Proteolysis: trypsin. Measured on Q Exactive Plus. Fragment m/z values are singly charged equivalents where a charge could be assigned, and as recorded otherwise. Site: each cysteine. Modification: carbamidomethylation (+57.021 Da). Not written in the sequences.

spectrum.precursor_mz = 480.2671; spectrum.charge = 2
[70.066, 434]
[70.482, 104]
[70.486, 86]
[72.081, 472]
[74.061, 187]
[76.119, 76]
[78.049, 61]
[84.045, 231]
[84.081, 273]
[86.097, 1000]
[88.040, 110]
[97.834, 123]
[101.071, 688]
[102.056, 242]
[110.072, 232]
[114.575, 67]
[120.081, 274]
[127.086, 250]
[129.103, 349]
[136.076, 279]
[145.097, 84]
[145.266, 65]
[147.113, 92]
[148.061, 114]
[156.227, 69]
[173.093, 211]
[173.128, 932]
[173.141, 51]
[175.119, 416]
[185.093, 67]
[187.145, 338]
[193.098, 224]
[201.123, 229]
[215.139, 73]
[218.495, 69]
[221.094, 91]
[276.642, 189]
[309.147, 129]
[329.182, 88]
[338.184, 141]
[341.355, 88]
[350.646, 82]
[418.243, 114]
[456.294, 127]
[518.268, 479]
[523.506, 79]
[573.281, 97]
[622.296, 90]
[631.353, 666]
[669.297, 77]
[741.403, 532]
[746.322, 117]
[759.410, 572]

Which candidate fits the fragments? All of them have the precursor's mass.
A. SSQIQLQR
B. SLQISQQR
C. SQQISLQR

Select B (SLQISQQR). Matched ions (b and y): 1 for A, 6 for B and 1 for C.

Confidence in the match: probable
Ions assigned:
| m/z | ion |
|---|---|
| 86.097 | immonium L/I |
| 173.128 | a2 |
| 101.071 | immonium Q |
| 631.353 | y5 |
| 759.410 | y6 |
| 741.403 | y6-H2O |
| 518.268 | y4 |
| 175.119 | y1 |
| 84.045 | immonium Q-NH3 |
| 201.123 | b2 |
| 329.182 | b3 |